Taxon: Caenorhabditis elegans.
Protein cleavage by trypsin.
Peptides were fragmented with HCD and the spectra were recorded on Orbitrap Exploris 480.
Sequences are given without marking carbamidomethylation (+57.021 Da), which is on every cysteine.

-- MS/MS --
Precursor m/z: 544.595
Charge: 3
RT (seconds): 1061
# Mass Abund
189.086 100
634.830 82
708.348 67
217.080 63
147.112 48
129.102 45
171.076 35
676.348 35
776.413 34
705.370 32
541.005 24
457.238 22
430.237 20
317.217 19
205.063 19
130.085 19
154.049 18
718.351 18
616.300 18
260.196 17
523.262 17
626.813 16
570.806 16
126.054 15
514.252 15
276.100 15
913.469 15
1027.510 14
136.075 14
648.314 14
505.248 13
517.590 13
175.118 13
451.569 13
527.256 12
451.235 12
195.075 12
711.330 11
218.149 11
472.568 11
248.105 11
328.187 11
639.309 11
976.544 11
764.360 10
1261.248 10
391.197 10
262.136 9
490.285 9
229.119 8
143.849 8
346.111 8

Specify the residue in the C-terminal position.
Residue: lysine (K).

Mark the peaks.
129.102 y1-H2O; 130.085 y1-NH3; 147.112 y1; 189.086 a2; 205.063 int M(ox)G; 217.080 b2; 260.196 y2; 276.100 int M(ox)GA; 457.238 y8++; 472.568 y13+++; 490.285 y4; 523.262 precursor-CH4SO+++; 570.806 y10++; 634.830 y12++; 676.348 y13-CH4SO++; 705.370 y6; 708.348 y13++; 764.360 y14-NH3++; 776.413 y7; 913.469 y8; 1027.510 y9

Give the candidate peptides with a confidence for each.
SEM(ox)GALNHASQETLK
Assignment confidence: 99%
Not ruled out: none